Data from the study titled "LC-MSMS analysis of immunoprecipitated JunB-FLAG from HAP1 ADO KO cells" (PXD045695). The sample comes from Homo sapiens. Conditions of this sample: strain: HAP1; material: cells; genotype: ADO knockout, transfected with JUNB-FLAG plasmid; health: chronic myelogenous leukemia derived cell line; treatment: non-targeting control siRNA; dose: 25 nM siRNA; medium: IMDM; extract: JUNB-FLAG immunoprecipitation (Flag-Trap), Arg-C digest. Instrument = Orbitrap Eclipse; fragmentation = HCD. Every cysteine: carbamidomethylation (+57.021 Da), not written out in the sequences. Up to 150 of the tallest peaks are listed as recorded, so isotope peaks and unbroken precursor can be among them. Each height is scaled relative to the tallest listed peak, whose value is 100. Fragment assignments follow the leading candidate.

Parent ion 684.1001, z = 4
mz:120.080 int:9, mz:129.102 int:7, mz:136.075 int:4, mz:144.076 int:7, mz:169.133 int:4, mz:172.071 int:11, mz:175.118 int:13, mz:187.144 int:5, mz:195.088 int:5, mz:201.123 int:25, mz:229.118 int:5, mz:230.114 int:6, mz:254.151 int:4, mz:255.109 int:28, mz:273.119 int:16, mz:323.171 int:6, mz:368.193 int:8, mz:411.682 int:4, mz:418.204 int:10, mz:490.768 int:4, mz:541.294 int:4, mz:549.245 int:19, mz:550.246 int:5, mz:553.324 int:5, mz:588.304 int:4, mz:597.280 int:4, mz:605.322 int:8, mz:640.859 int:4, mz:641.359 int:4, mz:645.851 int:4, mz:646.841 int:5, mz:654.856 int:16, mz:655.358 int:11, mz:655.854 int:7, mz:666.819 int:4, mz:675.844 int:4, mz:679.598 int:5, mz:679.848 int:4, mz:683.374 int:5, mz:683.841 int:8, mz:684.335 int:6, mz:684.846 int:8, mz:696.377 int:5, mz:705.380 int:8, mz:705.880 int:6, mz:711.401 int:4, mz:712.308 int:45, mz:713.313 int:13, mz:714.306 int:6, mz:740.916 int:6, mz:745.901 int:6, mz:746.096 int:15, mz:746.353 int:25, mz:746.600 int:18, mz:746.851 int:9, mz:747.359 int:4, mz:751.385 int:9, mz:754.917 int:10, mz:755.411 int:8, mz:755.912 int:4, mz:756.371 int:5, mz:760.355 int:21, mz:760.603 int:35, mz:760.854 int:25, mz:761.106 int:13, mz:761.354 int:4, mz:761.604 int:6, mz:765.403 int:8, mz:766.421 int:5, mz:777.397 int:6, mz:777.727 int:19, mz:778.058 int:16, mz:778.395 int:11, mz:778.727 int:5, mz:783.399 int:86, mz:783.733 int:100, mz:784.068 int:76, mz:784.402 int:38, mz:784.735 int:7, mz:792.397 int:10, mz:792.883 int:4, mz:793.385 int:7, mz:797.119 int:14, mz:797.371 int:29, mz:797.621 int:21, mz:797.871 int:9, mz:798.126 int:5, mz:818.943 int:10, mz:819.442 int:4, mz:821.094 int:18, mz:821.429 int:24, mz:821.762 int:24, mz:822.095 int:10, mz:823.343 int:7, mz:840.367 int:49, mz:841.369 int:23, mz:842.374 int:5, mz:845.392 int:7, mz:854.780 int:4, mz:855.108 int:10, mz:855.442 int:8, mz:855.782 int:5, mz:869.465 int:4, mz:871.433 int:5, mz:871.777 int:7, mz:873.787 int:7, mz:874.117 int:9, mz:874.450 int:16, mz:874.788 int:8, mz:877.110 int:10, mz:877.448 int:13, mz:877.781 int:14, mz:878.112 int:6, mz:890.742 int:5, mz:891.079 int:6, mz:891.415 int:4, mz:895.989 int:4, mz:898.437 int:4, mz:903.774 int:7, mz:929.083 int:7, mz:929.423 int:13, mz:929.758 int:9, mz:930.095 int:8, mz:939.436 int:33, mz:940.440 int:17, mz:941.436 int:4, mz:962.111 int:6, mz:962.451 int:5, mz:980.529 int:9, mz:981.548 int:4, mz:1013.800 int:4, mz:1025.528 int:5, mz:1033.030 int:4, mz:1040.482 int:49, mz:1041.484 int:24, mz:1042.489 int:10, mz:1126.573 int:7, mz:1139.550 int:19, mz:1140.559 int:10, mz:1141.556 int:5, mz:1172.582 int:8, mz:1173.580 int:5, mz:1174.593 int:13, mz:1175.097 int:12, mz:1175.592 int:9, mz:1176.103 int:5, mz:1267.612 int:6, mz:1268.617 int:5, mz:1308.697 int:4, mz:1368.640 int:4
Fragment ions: 175.118 (y1 +R), 418.204 (y3 +QD), 549.245 (y4 +M), 712.308 (y5 +Y), 840.367 (y6 +Q), 939.436 (y7 +V), 1040.482 (y8 +T), 1139.550 (y9 +V), 1267.612 (y10 +Q), 792.397 (y13^2 +SKT), 898.437 (y15^2 +PD), 1033.030 (y17^2 +LR), 1174.593 (y19^2 +PW), 783.399 (y19^3), 821.094 (y20^3 +L), 854.780 (y21^3 +T), 873.787 (y22^3 +G), 172.071 (b2 +NG), 273.119 (b3 +T), 823.343 (y6-NH3), 411.682 (y6-H2O^2), 255.109 (b3-H2O), 368.193 (b4-H2O), 144.076 (a2), 679.598 (prec-H2O^4), 679.848 (prec-NH3^4), 201.123 (int(VT)), 230.114 (int(TQ)), 553.324 (int(PWLR)), 765.403 (int(PWLRPD)), 136.075 (Y immonium), 550.246 (y4 13C), 713.313 (y5 13C), 783.733 (y19^3 13C), 784.068 (y19^3 13C2), 784.402 (y19^3 13C3), 821.429 (y20^3 13C), 821.762 (y20^3 13C2), 822.095 (y20^3 13C3), 841.369 (y6 13C), 842.374 (y6 13C2), 855.108 (y21^3 13C), 855.442 (y21^3 13C2), 855.782 (y21^3 13C3), 874.117 (y22^3 13C), 874.450 (y22^3 13C2), 874.788 (y22^3 13C3), 940.440 (y7 13C), 941.436 (y7 13C2), 1041.484 (y8 13C), 1042.489 (y8 13C2), 1140.559 (y9 13C), 1141.556 (y9 13C2), 1175.097 (y19^2 13C), 1175.592 (y19^2 13C2), 1176.103 (y19^2 13C3), 1268.617 (y10 13C)
Likeliest peptide: NGTLPWLRPDSKTQVTVQYMQDR - 99%
Precursor mass error: +0.3 ppm
Backbone bonds with an ion: 16 of 22
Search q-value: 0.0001
Measured neutral mass: 2732.371 Da